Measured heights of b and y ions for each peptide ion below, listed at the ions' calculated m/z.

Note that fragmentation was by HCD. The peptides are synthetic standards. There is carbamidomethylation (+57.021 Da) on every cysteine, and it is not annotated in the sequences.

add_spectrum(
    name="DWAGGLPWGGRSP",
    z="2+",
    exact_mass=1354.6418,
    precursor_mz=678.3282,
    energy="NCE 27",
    Mz=np.array([116.071, 203.103, 302.114, 373.151, 378.693, 416.225, 430.172, 435.235, 473.247, 487.194, 527.775, 600.278, 659.326, 756.379, 869.463, 926.484, 983.506, 1054.543, 1153.554, 1240.622]),
    h=np.array([4, 2, 20, 7, 9, 2, 3, 1, 11, 11, 2, 17, 4, 100, 4, 7, 22, 15, 1, 2]),
    label=["y1", "y2", "b2", "b3", "y7²⁺", "y4", "b4", "y8²⁺", "y5", "b5", "y11²⁺", "b6", "y6", "y7", "y8", "y9", "y10", "y11", "b11", "y12"]
)

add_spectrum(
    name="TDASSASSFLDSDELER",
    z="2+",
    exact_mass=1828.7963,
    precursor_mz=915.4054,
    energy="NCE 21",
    Mz=np.array([175.119, 217.082, 288.119, 304.162, 375.151, 462.183, 533.220, 546.288, 620.252, 661.315, 707.284, 748.347, 771.850, 807.368, 854.353, 863.374, 967.437, 976.458, 1082.464, 1123.527, 1210.559, 1284.523, 1297.591, 1368.628, 1455.660, 1542.692]),
    h=np.array([10, 18, 22, 10, 24, 10, 35, 12, 16, 14, 10, 29, 14, 24, 8, 69, 20, 69, 10, 59, 59, 8, 100, 35, 29, 16]),
    label=["y1", "b2", "b3", "y2", "b4", "b5", "b6", "y4", "b7", "y5", "b8", "y6", "y14²⁺", "y15²⁺", "b9", "y7", "b10", "y8", "b11", "y9", "y10", "b13", "y11", "y12", "y13", "y14"]
)

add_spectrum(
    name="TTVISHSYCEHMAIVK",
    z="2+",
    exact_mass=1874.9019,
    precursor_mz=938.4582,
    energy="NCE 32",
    Mz=np.array([147.113, 203.103, 246.181, 302.171, 359.265, 415.255, 430.302, 561.343, 639.346, 658.290, 687.818, 698.402, 723.811, 726.378, 731.334, 759.329, 787.876, 815.871, 827.444, 837.411, 865.405, 889.441, 987.475, 1049.472, 1150.538, 1178.515, 1237.570, 1315.574, 1374.629, 1446.614, 1461.661, 1517.651, 1574.745, 1673.814]),
    h=np.array([13, 19, 21, 25, 11, 8, 16, 10, 6, 61, 16, 14, 42, 6, 18, 100, 12, 30, 4, 6, 11, 3, 9, 5, 14, 18, 38, 16, 19, 8, 36, 8, 10, 3]),
    label=["y1", "b2", "y2", "b3", "y3", "b4", "y4", "y5", "b6", "b11²⁺", "y11²⁺", "y6", "b12²⁺", "b7", "y12²⁺", "b13²⁺", "y13²⁺", "b14²⁺", "y7", "y14²⁺", "b15²⁺", "b8", "y8", "b9", "y9", "b10", "y10", "b11", "y11", "b12", "y12", "b13", "y13", "y14"]
)

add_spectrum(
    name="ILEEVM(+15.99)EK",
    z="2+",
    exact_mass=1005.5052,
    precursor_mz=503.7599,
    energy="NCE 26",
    Mz=np.array([147.113, 227.175, 276.155, 356.218, 423.191, 447.218, 485.261, 522.259, 651.302, 780.344, 893.428]),
    h=np.array([1, 34, 1, 3, 4, 7, 1, 7, 16, 100, 29]),
    label=["y1", "b2", "y2", "b3", "y3", "y7²⁺", "b4", "y4", "y5", "y6", "y7"]
)

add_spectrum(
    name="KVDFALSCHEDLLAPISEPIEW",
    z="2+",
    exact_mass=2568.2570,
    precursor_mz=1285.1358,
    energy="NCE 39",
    Mz=np.array([205.097, 228.171, 334.140, 343.198, 447.224, 544.277, 561.303, 651.793, 674.387, 708.335, 764.877, 800.395, 921.450, 1058.509, 1187.551, 1302.578, 1415.662, 1528.746, 1599.784]),
    h=np.array([38, 8, 52, 18, 16, 100, 14, 100, 26, 44, 14, 30, 10, 18, 12, 26, 20, 10, 8]),
    label=["y1", "b2", "y2", "b3", "y3", "y4", "b5", "b11²⁺", "b6", "b12²⁺", "b13²⁺", "b14²⁺", "b8", "b9", "b10", "b11", "b12", "b13", "b14"]
)

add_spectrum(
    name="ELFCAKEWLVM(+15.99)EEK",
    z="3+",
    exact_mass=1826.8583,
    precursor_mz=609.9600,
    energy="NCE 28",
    Mz=np.array([147.113, 243.134, 276.155, 326.155, 382.697, 390.202, 405.198, 475.736, 552.233, 589.289, 604.305, 639.824, 651.302, 719.839, 749.365, 764.386, 793.373, 849.915, 878.408, 950.465, 1064.487, 1079.508, 1207.603, 1278.640]),
    h=np.array([8, 25, 13, 15, 9, 2, 9, 4, 49, 1, 21, 44, 94, 82, 2, 37, 100, 4, 4, 13, 3, 11, 2, 3]),
    label=["y1", "b2", "y2", "y5²⁺", "y6²⁺", "b3", "y3", "y7²⁺", "y4", "b9²⁺", "y9²⁺", "y10²⁺", "y5", "y11²⁺", "b6", "y6", "y12²⁺", "y13²⁺", "b7", "y7", "b8", "y8", "y9", "y10"]
)

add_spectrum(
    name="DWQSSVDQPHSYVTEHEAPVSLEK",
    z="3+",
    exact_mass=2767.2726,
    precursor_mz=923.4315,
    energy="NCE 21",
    Mz=np.array([302.114, 430.172, 911.952, 975.981, 1033.495, 1083.029, 1126.545, 1170.061]),
    h=np.array([50, 25, 100, 25, 75, 50, 50, 100]),
    label=["b2", "b3", "y16²⁺", "y17²⁺", "y18²⁺", "y19²⁺", "y20²⁺", "y21²⁺"]
)

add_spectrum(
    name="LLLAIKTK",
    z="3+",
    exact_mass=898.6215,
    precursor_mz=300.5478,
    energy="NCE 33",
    Mz=np.array([147.113, 227.175, 245.173, 248.160, 280.692, 337.234, 340.259, 376.255, 377.265, 489.340, 560.377, 673.461]),
    h=np.array([36, 42, 2, 75, 5, 3, 3, 75, 13, 43, 100, 26]),
    label=["y1", "b2", "y4²⁺", "y2", "y5²⁺", "y6²⁺", "b3", "y3", "b7²⁺", "y4", "y5", "y6"]
)